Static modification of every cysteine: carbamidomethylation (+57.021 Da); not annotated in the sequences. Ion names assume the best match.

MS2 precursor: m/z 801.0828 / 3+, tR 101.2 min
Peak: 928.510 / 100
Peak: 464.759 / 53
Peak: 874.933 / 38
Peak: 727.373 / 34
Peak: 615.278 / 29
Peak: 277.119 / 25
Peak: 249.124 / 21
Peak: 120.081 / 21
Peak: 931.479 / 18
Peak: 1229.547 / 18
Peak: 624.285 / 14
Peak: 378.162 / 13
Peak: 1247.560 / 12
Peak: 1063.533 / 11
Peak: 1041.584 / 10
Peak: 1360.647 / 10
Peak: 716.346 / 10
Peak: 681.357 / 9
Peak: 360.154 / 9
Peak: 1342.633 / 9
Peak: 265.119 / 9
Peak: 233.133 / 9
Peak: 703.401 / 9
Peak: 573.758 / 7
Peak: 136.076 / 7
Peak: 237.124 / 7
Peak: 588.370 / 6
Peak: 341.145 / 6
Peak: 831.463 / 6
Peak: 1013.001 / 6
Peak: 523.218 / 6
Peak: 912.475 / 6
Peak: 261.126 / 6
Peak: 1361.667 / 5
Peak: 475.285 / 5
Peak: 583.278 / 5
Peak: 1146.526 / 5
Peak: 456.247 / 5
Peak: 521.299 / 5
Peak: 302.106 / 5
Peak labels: 136.076 imm(Y), 233.133 a2, 237.124 YT-CO internal, 261.126 b2, 265.119 YT internal, 341.145 PQD internal, 456.247 y8-NH3(2+), 464.759 y8(2+), 475.285 y4, 521.299 y9(2+), 573.758 b9(2+), 588.370 y5, 615.278 b10-H2O(2+), 624.285 b10(2+), 681.357 PQDINL internal, 703.401 y6, 831.463 y7, 928.510 y8, 1041.584 y9, 1146.526 b9, 1229.547 b10-H2O, 1247.560 b10, 1342.633 b11-H2O, 1360.647 b11
Proposed sequence: M(ox)LEDLHIDYTLLPQDINLTK
How sure: fairly high, 90%
Elemental formula: C107H173N25O35S | Calculated mass: 2400.2247 Da | Precursor mass error: +0.8 ppm | Matched intensity: 60% | Neutral mass: 2400.227 Da | Order not shown by the fragments: M1-L2, E3-Y9, N17-K20

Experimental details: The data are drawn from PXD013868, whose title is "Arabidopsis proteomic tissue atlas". The material is from Arabidopsis thaliana. Experimental condition: strain: Columbia-0; genotype: wild type. Cleavage enzyme: trypsin. Which instrument and fragmentation? Q Exactive HF and HCD.